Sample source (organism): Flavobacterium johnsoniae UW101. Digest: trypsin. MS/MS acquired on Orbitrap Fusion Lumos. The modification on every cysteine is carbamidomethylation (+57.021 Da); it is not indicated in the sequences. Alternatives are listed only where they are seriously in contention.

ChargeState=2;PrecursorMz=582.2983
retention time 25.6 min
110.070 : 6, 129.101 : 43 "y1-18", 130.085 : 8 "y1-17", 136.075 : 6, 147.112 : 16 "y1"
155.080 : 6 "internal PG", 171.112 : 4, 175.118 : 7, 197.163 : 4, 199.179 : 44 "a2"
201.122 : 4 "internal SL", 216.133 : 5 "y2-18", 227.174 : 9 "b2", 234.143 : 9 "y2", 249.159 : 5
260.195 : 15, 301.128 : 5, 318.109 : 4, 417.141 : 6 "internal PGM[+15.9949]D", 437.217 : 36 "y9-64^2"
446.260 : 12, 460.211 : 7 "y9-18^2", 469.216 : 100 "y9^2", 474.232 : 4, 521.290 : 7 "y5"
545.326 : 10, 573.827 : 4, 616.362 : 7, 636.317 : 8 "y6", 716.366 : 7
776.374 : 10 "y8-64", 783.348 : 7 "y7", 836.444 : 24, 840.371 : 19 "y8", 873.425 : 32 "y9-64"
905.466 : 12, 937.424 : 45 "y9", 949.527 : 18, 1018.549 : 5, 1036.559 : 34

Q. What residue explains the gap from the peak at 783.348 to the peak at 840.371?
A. The match is glycine (G): gap 57.023, residue mass 57.021.

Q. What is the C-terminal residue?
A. Lysine, K.

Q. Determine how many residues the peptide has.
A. 11 residues long.

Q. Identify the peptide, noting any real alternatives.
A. IIPGM[+15.9949]DSSLSK, near certain

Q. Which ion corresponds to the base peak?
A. Peak at m/z 469.216, assigned y9^2: the last 9 residues (PGMDSSLSK), charge 2+.